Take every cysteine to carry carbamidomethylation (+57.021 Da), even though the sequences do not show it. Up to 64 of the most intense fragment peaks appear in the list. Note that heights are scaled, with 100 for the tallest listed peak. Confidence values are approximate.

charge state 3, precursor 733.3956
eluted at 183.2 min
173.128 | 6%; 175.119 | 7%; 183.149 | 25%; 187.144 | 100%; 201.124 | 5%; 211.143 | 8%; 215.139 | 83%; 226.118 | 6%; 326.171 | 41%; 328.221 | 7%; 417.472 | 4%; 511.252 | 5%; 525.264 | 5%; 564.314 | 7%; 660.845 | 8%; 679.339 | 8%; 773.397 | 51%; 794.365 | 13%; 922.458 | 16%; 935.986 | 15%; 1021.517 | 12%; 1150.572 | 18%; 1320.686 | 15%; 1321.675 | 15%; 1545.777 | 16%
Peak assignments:
175.119,y1 +R
564.314,y4 +EIF
679.339,y5 +D
794.365,y6 +D
922.458,y7 +K
1021.517,y8 +V
1150.572,y9 +E
1320.686,y11 +GL
660.845,y11^2
1545.777,y13 +PQ
773.397,y13^2
935.986,y16^2 +PLD
215.139,b2 +TL
328.221,b3 +L
187.144,a2
183.149,internal-LP-CO
211.143,internal-LP
226.118,internal-PQ
326.171,internal-PLD
525.264,internal-PQGLE
Proposed peptide: TLLPLDPQGLEVKDDEIFR
Confidence in the match: 99%
Also possible: none in contention
Modifications: none | Calculated monoisotopic mass: 2197.1630 Da | Error: +0.9 ppm | Explained intensity: 93% | Termini: one end was not made by the enzyme

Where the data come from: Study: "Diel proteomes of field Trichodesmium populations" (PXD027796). Experimental condition: organism: Trichodesmium; material: colonies of mixed morphology; setting: open ocean surface, subtropical Atlantic; extract: SDS protein extract, tryptic digest. Enzyme: trypsin. Instrument used: Q Exactive HF.